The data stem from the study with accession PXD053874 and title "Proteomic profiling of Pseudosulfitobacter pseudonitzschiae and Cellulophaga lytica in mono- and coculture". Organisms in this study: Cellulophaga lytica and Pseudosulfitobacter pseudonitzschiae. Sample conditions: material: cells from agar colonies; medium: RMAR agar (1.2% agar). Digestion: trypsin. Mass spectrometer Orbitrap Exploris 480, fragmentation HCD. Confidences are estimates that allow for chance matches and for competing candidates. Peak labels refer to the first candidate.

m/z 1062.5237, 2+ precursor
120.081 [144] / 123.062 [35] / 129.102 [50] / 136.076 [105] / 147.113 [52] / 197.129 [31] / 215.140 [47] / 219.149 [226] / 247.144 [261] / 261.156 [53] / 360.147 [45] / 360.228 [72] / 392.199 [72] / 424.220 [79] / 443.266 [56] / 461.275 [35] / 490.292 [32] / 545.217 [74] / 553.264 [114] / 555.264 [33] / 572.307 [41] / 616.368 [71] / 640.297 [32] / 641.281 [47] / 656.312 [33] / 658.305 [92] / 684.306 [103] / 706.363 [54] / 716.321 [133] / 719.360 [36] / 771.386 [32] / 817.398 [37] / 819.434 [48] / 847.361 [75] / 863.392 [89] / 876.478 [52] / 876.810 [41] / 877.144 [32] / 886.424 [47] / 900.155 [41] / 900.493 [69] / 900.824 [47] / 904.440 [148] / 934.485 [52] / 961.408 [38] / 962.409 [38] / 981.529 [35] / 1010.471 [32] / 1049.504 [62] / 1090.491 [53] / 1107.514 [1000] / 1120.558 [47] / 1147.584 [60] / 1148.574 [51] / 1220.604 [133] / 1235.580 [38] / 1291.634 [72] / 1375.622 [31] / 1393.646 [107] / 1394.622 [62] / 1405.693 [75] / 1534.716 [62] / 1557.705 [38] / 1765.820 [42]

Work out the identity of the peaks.
y1 (147.113) | y2 (261.156) | y3 (424.220) | y4 (553.264) | y5 (716.321) | y6 (863.392) | y7 (1010.471) | y8 (1107.514) | y9 (1220.604) | y10 (1291.634) | y11 (1405.693) | y12 (1534.716) | b2 (247.144) | b3 (360.228) | b4 (461.275) | b6 (719.360) | b8 (904.440) | y1-H2O (129.102) | y8-NH3 (1090.491) | b4-H2O (443.266) | b5-H2O (572.307) | b8-H2O (886.424) | a2 (219.149) | int. LT-H2O (197.129) | int. LT (215.140) | int. PFF (392.199) | int. PFFY (555.264) | int. PFFYE (684.306) | int. PFFYEY (847.361) | imm(F) (120.081) | imm(Y) (136.076)

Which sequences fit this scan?
FVLTEENAIPFFYEYNK 99%

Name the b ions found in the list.
b2, b3, b4, b6 and b8.

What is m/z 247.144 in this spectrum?
The peak at m/z 247.144 is the ion b2, which here means the first 2 residues (FV), charge 1+.

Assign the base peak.
mz=1107.514; ion=y8; description=the last 8 residues (PFFYEYNK), charge 1+